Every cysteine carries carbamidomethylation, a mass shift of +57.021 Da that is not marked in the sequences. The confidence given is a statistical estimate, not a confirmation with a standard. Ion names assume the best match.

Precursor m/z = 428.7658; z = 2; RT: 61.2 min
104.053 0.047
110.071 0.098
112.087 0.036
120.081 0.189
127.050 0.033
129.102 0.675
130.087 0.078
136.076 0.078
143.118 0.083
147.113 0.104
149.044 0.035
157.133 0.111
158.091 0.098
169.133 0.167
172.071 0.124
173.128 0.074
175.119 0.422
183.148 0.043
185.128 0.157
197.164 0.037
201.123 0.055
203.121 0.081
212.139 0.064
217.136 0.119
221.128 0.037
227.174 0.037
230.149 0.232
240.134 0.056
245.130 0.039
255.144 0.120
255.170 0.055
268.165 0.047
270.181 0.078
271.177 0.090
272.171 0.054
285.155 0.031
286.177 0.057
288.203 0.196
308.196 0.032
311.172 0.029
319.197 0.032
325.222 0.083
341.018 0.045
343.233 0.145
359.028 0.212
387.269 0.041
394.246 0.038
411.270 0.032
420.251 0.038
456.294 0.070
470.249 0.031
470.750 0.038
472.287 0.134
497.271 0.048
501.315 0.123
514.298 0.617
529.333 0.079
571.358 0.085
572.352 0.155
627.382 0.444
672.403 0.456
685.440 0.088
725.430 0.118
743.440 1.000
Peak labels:
mz,ion
112.087,immonium R-NH3
158.091,y(1)-NH3
175.119,y(1)
212.139,b(2)-H2O
230.149,b(2)
271.177,y(2)-NH3
288.203,y(2)
325.222,b(3)-H2O
343.233,b(3)
420.251,precursor-NH3 2+
497.271,y(4)-NH3
514.298,y(4)
627.382,y(5)
Putative peptide: TKLEPIR
Chance of being right: 0.85
Modifications: none | Explained intensity: 30% | Cleavages seen: 4 of 6 | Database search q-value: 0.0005 | Measured neutral mass: 855.517 Da

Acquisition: In terms of species, the sample is from Mus musculus. Recorded for this sample: genotype: wild type; material: intestine; extract: integral membrane fraction (carbonate-extracted); time: adult. Proteins were proteolysed with trypsin.